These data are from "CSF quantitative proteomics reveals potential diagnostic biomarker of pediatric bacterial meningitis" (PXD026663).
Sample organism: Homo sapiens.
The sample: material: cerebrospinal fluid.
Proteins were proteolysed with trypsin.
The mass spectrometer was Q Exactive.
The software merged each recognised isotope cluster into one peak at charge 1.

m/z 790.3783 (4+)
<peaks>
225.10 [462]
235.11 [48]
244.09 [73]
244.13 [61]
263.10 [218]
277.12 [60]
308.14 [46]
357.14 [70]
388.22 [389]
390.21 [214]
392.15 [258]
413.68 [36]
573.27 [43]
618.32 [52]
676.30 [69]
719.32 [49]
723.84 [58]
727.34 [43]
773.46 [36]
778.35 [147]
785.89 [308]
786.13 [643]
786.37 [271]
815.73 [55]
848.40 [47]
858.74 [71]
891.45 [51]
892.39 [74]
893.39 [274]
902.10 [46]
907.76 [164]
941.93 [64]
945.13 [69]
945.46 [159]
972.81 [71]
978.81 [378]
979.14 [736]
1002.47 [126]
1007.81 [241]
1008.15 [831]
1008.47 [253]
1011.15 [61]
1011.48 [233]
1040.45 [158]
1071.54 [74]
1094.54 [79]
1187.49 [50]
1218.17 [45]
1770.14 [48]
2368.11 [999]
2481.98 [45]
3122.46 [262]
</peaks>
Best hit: HSTIFENLANKADRDQYELLC[Carbamidomethyl]LDNTR, carrying a sodium ion in place of a proton (+21.982 Da) at an undetermined site
Reliability: low, 40%
Observed mass: 3157.484 Da
Ion assignments: 225.10 is b2; 308.14 is b3-H2O; 390.21 is y3; 573.27 is y13 3+; 618.32 is y5; 723.84 is y11 2+; 778.35 is y6; 785.89 is precursor-H2O 4+; 786.13 is precursor-NH3 4+; 786.37 is precursor-NH3 4+ M+1; 848.40 is b15-NH3 2+; 891.45 is y7; 945.13 is y23 3+; 945.46 is y23 3+ M+1; 978.81 is y24 3+; 1002.47 is b17 2+; 1007.81 is y25 3+; 1008.15 is y25 3+ M+1